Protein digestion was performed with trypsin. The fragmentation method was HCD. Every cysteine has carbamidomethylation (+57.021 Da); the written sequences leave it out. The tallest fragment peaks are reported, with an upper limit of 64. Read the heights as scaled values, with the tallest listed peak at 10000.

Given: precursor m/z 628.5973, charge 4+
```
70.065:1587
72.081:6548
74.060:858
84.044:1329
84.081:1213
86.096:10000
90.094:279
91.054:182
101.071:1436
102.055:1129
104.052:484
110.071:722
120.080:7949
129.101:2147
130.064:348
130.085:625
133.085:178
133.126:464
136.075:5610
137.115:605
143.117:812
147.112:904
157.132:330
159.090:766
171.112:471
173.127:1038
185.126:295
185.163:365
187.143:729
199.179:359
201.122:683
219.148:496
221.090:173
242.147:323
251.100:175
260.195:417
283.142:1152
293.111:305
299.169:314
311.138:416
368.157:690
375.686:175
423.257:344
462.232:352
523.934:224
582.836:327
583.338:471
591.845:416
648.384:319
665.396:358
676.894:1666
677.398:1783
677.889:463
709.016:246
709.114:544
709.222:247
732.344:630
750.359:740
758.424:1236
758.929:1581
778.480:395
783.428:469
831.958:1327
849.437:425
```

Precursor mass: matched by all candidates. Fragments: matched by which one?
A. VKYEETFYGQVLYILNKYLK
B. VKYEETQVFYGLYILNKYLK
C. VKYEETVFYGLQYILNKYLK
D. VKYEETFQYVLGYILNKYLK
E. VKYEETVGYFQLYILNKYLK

C fits best. Matched ions (b and y): 8 for A, 8 for B, 14 for C, 8 for D and 11 for E.

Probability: 0.99
Identified fragments: 147.112 [y(1)] | 74.060 [y(1)++] | 260.195 [y(2)] | 423.257 [y(3)] | 665.396 [y(5)] | 778.480 [y(6)] | 591.845 [y(9)++] | 648.384 [y(10)++] | 676.894 [y(11)++] | 758.424 [y(12)++] | 831.958 [y(13)++] | 750.359 [b(6)] | 375.686 [b(6)++] | 849.437 [b(7)] | 129.101 [y(1)-H2O] | 130.085 [y(1)-NH3] | 583.338 [y(9)-NH3++] | 732.344 [b(6)-H2O] | 143.117 [internal-GL-CO] | 171.112 [internal-GL] | 173.127 [internal-TV-CO] | 201.122 [internal-TV] | 221.090 [internal-YG] | 242.147 [internal-LQ] | 283.142 [internal-FY-CO] | 293.111 [internal-YE] | 299.169 [internal-GLQ] | 311.138 [internal-FY] | 368.157 [internal-FYG] | 462.232 [internal-YGLQ] | 72.081 [immonium V] | 84.044 [immonium E-H2O] | 84.081 [immonium K-NH3] | 86.096 [immonium L/I] | 101.071 [immonium Q] | 102.055 [immonium E] | 120.080 [immonium F] | 136.075 [immonium Y] | 677.398 [y(11)++ isotope] | 758.929 [y(12)++ isotope]